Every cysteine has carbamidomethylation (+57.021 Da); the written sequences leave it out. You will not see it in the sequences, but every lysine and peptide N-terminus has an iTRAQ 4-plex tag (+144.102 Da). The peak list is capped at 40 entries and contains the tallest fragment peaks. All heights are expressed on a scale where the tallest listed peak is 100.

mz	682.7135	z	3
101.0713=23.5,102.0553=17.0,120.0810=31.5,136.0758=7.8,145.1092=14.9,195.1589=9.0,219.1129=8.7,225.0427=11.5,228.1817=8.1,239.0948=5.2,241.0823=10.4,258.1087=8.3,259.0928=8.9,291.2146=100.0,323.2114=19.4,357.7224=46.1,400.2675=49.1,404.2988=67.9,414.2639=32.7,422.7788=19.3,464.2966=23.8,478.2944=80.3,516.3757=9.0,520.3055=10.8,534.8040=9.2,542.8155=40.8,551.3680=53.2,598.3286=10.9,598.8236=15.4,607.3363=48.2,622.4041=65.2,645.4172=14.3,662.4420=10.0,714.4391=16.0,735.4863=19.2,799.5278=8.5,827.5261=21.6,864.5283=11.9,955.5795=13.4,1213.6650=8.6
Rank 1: KVES(+79.97)LQEEIAFLK
Conf.: 99%
Modifications: phosphorylation on S4; Calculated monoisotopic mass: 2045.1175 Da; Precursor mass error: +0.6 ppm; Matched intensity: 80%; Cleavages seen: 8 of 12; Protein match: Vimentin (Vim, P20152); Location: 223-235; Species: Mus musculus; Stretches of unproven order: K1-V2, S4-E7
Identified fragments: 291.2146 y_1; 404.2988 y_2; 551.3680 y_3; 622.4041 y_4; 735.4863 y_5; 864.5283 y_6; 516.3757 b_2; 645.4172 b_3; 323.2114 b_3²⁺; 714.4391 b_4-H3PO4; 357.7224 b_4-H3PO4²⁺; 827.5261 b_5-H3PO4; 414.2639 b_5-H3PO4²⁺; 955.5795 b_6-H3PO4; 478.2944 b_6-H3PO4²⁺; 542.8155 b_7-H3PO4²⁺; 1213.6650 b_8-H3PO4; 607.3363 b_8-H3PO4²⁺; 219.1129 internal AF; 241.0823 internal EE-H2O; 258.1087 internal QE; 259.0928 internal EE; 101.0713 immonium Q; 102.0553 immonium E; 120.0810 immonium F; 145.1092 cleaved tag

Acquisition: Organism: Mus musculus. The protein sample was treated with trypsin for digestion. For these measurements the instrument was Q Exactive.